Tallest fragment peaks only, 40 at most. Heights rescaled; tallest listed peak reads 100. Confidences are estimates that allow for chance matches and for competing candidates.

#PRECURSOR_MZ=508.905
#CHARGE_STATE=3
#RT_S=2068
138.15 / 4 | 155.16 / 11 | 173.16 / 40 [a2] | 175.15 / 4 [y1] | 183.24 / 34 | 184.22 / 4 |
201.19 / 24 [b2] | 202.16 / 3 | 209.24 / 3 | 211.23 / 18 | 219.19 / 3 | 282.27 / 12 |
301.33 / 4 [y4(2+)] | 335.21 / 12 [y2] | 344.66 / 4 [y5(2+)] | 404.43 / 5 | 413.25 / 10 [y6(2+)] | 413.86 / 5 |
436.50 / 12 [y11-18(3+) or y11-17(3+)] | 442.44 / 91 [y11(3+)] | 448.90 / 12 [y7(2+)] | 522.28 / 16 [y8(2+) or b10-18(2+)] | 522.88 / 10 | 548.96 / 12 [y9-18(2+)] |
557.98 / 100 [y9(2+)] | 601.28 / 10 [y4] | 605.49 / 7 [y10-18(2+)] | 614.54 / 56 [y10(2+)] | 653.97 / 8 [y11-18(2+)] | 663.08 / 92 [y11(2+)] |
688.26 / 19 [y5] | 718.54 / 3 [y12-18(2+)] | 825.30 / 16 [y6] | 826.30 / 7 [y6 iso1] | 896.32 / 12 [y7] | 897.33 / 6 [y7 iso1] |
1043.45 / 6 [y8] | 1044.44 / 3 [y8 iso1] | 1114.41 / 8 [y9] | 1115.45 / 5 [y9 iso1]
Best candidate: AEPLAFAHSHEC[+57.0215]R
Reliability: 99%
Bonds covered: 10 of 12 | Measured neutral mass: 1523.693 Da

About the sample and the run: The sample comes from Danio rerio. The study characterises extracellular vesicles (exosomes) in zebrafish using CD63-pHluorin as a marker. EVs from cultured zebrafish fibroblasts were profiled first. Then EVs from dissociated 3 dpf embryos expressing CD63-pHluorin in the yolk syncytial layer were enriched by GFP-trap and compared with a background pull-down from non-expressing control embryos. Embryos dissociated with collagenase I; exosomes isolated from supernatant by ultracentrifugation; GFP-trap enrichment; nanoLC C18 100 min gradient on Orbitrap Fusion, HCD with ion trap MS2. Experimental condition: material: extracellular vesicles. Digested with trypsin. Spectra from LTQ Orbitrap, fragmentation method HCD. Expect fragment mass errors of up to 0.5 m/z.